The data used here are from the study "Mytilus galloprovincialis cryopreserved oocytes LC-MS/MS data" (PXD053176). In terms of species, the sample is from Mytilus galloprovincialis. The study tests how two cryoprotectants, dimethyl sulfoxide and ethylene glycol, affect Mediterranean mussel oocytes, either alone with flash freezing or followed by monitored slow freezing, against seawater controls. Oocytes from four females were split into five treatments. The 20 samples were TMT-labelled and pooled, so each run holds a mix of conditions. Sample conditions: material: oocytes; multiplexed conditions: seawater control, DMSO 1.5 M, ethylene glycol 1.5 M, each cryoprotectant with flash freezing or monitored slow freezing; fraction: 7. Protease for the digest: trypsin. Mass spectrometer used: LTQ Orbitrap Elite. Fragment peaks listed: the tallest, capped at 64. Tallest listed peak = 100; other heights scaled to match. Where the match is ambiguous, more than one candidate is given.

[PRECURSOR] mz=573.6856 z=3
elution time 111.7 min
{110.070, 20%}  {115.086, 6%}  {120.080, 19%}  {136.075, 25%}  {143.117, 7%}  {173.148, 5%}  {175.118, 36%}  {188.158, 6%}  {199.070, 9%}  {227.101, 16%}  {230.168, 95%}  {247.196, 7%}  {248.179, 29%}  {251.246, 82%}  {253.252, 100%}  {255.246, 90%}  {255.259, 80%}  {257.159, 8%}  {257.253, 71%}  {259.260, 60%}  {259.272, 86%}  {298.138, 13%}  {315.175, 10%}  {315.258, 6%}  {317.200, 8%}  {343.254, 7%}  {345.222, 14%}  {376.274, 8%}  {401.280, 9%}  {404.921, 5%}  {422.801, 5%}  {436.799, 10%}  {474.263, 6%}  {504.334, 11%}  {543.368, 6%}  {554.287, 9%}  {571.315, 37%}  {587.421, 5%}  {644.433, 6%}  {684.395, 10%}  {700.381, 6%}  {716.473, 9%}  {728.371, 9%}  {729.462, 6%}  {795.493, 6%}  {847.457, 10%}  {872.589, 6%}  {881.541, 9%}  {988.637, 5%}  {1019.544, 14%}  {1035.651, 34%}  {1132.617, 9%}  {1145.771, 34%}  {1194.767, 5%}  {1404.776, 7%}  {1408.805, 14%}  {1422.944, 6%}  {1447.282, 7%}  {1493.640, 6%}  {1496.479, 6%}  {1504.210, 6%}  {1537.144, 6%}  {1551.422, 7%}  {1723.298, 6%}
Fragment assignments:
| m/z | ion |
|---|---|
| 230.168 | whole tag |
| 571.315 | y5 |
| 175.118 | y1 |
| 1035.651 | b5 |
| 136.075 | immonium Y |
| 345.222 | y3 |
| 1019.544 | y9 |
| 847.457 | y7 |
| 436.799 | b4(2+) |
| 684.395 | y6 |
| 401.280 | b3(2+) |
| 1132.617 | y10 |
| 554.287 | y5-NH3 |
| 257.159 | y2-NH3 |
| 872.589 | b4 |
| 474.263 | y4 |
| 587.421 | b1 |
What it could be:
- [+229.1629]-K[+229.1629]ITAYIPEAVR 0.99
Modifications: a TMT 6/10/11-plex tag on the N-terminus and a TMT 6/10/11-plex tag on K1
Theoretical neutral mass: 1718.0496 Da
Error: -8.5 ppm
Matched intensity: 27%
Bonds covered: 9 of 10
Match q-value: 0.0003
Taxon: Mytilus galloprovincialis